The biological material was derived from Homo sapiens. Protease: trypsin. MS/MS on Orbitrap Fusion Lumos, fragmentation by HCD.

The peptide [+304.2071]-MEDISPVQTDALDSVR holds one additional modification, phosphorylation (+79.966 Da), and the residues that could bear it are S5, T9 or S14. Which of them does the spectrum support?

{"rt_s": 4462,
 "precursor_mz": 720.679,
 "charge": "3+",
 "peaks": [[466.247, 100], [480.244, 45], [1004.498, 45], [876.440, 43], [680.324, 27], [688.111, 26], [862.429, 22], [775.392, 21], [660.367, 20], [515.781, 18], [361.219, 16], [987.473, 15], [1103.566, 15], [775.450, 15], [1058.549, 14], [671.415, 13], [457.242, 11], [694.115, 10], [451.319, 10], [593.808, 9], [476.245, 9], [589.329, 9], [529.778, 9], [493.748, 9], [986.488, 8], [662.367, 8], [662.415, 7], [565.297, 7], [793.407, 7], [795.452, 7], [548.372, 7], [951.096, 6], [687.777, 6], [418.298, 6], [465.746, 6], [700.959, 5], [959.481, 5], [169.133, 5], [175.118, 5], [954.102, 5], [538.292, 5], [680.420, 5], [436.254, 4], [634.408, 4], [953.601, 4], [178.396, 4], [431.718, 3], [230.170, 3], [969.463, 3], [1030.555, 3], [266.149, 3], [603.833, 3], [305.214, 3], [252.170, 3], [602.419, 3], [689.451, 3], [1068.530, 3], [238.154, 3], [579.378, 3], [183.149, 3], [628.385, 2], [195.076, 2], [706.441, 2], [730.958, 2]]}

The residue carrying it is S5: [+304.2071]-MEDIS[+79.9663]PVQTDALDSVR. Supporting ion data: y8 at 876.440, y9 at 1004.498 and y10 at 1103.566. Fit: S5, not T9. The observation of y6 at 660.367, y8 at 876.440 and y9 at 1004.498 is consistent with S5 and inconsistent with S14.

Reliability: very high, 99%
Fragment matches: y9 (1004.498); y8 (876.440); b3 (680.324); b5-H3PO4 (862.429); y7 (775.392); y6 (660.367); y3 (361.219); y9-NH3 (987.473); y10 (1103.566); b7-H3PO4 (1058.549); y4 (476.245); y5 (589.329); y9-H2O^2+ (493.748); y9-H2O (986.488); b2 (565.297); b4 (793.407); b6-H3PO4 (959.481); y1 (175.118); b1 (436.254); cleaved tag (305.214)